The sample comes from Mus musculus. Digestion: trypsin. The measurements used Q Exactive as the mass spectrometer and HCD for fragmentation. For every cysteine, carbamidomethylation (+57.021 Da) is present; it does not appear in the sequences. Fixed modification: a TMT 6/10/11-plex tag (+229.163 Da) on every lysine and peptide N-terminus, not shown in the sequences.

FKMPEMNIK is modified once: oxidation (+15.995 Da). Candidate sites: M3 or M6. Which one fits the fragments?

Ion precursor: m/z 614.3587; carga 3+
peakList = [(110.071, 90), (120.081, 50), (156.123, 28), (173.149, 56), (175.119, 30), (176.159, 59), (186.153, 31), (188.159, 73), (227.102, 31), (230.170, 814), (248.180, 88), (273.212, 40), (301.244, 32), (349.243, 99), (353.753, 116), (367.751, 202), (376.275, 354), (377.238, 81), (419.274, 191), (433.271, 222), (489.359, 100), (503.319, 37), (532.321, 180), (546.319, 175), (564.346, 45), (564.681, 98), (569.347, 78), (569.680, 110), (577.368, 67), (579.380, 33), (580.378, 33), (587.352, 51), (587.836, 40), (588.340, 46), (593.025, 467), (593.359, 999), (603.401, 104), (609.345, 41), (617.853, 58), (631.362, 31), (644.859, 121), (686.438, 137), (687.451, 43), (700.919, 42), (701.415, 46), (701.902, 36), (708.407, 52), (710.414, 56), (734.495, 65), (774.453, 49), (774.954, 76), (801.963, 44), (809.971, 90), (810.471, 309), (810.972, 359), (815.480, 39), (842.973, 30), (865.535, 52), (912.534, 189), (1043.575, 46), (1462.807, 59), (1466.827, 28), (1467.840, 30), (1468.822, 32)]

The site is M6: FKMPEM(ox)NIK. On the basis of b3++ at 433.271, b5++ at 546.319 and b3 at 865.535, the site that fits is M6, not M3.

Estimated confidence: 99%
Matched peaks: 376.275 (y1), 489.359 (y2), 603.401 (y3), 377.238 (b1), 734.495 (b2), 367.751 (b2++), 865.535 (b3), 433.271 (b3++), 546.319 (b5++), 686.438 (y4-CH4SO), 815.480 (y5-CH4SO), 912.534 (y6-CH4SO), 1043.575 (y7-CH4SO), 349.243 (a1), 593.025 (prec-CH4SO+++), 120.081 (imm. F), 230.170 (cleaved tag)